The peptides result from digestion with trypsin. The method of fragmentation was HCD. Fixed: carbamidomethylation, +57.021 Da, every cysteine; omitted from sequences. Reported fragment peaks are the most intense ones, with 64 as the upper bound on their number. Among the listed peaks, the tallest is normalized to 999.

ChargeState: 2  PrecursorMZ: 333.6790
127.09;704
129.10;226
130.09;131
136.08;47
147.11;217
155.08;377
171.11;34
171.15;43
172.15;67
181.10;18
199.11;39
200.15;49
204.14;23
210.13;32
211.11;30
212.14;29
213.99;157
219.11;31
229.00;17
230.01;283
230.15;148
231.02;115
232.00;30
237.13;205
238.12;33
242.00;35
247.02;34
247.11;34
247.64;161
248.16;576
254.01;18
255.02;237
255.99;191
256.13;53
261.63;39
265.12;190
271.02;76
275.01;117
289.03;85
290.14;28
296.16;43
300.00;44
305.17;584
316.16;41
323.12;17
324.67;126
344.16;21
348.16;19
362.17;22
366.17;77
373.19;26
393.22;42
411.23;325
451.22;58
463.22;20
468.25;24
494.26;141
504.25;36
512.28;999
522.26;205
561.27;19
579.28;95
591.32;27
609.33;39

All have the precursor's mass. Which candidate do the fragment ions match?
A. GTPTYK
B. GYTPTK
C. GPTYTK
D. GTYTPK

The peptide is GPTYTK (C).

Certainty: high, 98%
Peaks accounted for: a2 = 127.09, y1-H2O = 129.10, y1-NH3 = 130.09, imm(Y) = 136.08, y1 = 147.11, b2 = 155.08, PT-CO internal = 171.11, PT-H2O internal = 181.10, PT internal = 199.11, y2-H2O = 230.15, TY-CO internal = 237.13, b3-H2O = 238.12, TY-H2O internal = 247.11, y4-H2O++ = 247.64, y2 = 248.16, b3 = 256.13, TY internal = 265.12, y5-H2O++ = 296.16, y5++ = 305.17, p-H2O++ = 324.67, PTY-H2O internal = 344.16, TYT-H2O internal = 348.16, PTY internal = 362.17, TYT internal = 366.17, y3-H2O = 393.22, y3 = 411.23, PTYT internal = 463.22, y4-H2O = 494.26, y4 = 512.28, y5-H2O = 591.32, y5 = 609.33